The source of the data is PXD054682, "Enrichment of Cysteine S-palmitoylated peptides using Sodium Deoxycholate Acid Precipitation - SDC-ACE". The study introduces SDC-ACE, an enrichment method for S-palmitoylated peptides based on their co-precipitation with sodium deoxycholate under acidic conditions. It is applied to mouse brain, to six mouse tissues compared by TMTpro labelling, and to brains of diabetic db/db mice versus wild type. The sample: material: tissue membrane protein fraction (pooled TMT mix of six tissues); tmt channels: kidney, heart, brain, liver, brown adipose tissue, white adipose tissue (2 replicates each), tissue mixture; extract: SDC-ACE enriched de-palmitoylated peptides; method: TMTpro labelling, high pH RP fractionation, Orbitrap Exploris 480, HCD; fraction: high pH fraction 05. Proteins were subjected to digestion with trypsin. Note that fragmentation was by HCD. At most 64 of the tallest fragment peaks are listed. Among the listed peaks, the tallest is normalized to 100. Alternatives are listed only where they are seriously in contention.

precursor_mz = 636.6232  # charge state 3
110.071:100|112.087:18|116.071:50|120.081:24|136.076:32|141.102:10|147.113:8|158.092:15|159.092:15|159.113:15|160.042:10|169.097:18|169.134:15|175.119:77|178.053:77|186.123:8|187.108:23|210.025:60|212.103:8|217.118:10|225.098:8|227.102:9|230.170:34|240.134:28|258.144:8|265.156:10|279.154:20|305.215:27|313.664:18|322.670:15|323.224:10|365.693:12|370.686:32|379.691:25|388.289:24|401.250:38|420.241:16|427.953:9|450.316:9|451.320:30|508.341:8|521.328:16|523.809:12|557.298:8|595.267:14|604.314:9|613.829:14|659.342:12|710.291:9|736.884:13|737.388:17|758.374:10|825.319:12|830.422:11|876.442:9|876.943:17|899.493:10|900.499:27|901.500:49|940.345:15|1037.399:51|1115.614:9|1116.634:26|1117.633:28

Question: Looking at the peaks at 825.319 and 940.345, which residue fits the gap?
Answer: With a residue mass of 115.027, aspartate (D) matches the gap of 115.026.

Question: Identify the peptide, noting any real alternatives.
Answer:
- (+304.21)-DHSNLPDDDYC(+57.02)PR: 0.99

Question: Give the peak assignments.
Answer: 110.071 (imm(H)); 112.087 (imm(R-NH3)); 136.076 (imm(Y)); 158.092 (y1-NH3+); 175.119 (y1+); 279.154 (b2++); 305.215 (whole tag); 313.664 (b3-H2O++); 322.670 (b3++); 370.686 (b4-H2O++); 379.691 (b4++); 420.241 (b1+); 557.298 (b2+); 595.267 (y4+); 710.291 (y5+); 758.374 (b4+); 825.319 (y6+); 940.345 (y7+); 1037.399 (y8+)

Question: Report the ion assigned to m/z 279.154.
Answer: m/z: 279.154 | Ion: b2++ | Description: the first 2 residues (DH), charge 2+

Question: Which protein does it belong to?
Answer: Tyrosine-protein kinase BAZ1B (Baz1b, Q9Z277, Mus musculus), residues 944 to 956.